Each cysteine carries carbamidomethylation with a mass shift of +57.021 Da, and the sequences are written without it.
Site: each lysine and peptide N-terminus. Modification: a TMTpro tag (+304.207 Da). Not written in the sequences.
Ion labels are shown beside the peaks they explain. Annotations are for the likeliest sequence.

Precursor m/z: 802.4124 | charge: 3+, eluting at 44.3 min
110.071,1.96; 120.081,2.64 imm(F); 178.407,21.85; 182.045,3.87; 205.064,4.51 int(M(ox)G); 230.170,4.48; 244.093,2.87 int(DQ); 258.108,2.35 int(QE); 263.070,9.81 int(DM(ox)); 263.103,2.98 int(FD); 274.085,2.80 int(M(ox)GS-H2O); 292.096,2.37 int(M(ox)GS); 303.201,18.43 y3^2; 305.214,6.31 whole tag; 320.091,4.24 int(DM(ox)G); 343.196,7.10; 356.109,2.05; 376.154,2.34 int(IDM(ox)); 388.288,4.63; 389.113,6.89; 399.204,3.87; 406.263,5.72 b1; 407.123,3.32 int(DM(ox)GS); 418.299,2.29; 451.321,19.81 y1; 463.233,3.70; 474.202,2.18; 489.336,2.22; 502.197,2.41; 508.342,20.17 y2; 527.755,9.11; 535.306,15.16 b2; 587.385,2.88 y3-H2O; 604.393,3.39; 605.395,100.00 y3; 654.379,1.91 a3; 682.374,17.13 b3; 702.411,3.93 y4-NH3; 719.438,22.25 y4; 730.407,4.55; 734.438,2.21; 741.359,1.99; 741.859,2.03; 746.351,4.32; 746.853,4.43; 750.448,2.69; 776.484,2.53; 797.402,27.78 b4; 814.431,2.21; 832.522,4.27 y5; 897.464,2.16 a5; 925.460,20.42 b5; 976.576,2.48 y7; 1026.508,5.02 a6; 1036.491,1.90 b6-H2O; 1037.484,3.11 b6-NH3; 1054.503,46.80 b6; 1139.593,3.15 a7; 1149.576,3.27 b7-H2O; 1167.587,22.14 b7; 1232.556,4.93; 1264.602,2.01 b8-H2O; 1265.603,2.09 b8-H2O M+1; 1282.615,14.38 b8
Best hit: TEFDQEIDM(ox)GSLNPGK, probability 0.99
Formula: C91[13C]14H167N21[15N]4O36S; Mass error: +3.2 ppm; Matched intensity: 79%; Protein: Hexokinase-2 (HK2, P52789); Location: 275-290; Species: Homo sapiens; Observed mass: 2404.215 Da; Order not fixed by the main ion series: G10-S11

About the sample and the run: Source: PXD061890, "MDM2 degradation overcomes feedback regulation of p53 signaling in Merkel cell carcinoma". Origin (species): Homo sapiens. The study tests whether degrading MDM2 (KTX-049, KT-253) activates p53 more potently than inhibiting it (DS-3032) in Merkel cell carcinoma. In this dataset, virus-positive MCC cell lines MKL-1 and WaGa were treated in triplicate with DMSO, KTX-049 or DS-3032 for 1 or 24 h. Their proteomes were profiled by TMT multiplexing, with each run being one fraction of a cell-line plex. Peptides were produced with trypsin as the protease. Acquisition: HCD on Orbitrap Fusion Lumos.